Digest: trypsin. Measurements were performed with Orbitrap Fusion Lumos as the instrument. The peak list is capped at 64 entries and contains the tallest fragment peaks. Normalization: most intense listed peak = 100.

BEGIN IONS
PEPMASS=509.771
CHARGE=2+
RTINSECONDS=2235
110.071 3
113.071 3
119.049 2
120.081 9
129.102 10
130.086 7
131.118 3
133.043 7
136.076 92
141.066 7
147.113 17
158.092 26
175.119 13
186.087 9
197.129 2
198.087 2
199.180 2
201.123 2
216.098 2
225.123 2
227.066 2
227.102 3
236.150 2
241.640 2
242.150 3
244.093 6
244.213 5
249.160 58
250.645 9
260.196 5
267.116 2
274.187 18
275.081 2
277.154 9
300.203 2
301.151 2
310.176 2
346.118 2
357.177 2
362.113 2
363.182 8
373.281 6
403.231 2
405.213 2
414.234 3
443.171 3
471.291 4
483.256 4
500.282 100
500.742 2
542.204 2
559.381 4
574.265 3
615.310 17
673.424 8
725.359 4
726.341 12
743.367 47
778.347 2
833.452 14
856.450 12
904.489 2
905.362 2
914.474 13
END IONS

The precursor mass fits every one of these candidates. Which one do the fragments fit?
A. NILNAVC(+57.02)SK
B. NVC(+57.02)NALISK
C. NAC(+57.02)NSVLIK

Best fit: C
The number of matched b and y ions is 2 for A, 2 for B and 9 for C.

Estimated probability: 0.99
Assigned peaks: 158.092 is a2; 147.113 is y1; 833.452 is y7; 129.102 is y1-H2O; 186.087 is b2; 673.424 is y6; 130.086 is y1-NH3; 133.043 is C(cam) immonium; 373.281 is y3; 260.196 is y2; 559.381 is y5; 346.118 is b3; 904.489 is y8